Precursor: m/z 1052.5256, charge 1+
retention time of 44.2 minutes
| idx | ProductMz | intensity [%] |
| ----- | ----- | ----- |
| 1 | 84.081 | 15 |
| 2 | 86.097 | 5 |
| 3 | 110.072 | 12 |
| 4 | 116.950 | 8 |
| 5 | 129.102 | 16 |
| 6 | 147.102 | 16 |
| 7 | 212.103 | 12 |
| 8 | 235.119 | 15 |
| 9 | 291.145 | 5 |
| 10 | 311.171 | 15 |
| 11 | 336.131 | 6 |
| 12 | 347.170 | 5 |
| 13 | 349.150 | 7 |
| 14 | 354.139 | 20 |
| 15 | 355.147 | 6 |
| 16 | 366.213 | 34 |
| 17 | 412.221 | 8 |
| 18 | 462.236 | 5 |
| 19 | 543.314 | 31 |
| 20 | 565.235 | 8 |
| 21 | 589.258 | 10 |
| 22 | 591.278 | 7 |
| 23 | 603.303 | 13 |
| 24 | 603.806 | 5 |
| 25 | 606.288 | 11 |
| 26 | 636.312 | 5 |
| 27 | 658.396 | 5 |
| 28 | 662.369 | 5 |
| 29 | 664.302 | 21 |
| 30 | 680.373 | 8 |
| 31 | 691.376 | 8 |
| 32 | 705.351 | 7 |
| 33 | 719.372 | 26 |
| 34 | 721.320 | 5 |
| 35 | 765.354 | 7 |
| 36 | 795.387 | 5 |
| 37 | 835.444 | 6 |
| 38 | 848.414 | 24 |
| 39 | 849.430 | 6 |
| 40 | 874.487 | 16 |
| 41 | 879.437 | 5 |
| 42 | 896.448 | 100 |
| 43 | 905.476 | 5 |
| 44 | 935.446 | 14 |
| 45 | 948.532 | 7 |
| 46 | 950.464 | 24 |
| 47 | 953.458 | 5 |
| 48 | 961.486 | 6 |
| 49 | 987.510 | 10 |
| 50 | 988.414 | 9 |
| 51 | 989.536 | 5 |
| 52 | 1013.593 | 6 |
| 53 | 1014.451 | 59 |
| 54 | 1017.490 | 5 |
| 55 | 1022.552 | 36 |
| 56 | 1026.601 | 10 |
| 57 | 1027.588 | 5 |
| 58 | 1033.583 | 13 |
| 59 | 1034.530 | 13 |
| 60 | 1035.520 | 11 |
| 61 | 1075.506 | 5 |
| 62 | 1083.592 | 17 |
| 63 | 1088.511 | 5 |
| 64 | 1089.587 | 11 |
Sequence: KEYGQIESV 90%
Share of listed intensity explained: 14%
Bond coverage: 5 of 8
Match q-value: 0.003
Species: Homo sapiens
Observed mass: 1051.518 Da
Residues whose order the peaks leave open: K1-E2, Y3-Q5
What each peak is:
84.081: Imm-K-NH3
86.097: Imm-L/I
589.258: b5-NH3+
606.288: b5+
691.376: a6+
719.372: b6+
795.387: y7+
848.414: b7+
935.446: b8+

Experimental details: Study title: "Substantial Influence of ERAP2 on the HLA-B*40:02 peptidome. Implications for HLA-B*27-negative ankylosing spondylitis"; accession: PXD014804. Material from Homo sapiens was analysed. The peptides were measured without protease digestion. These are HCD spectra acquired on Q Exactive.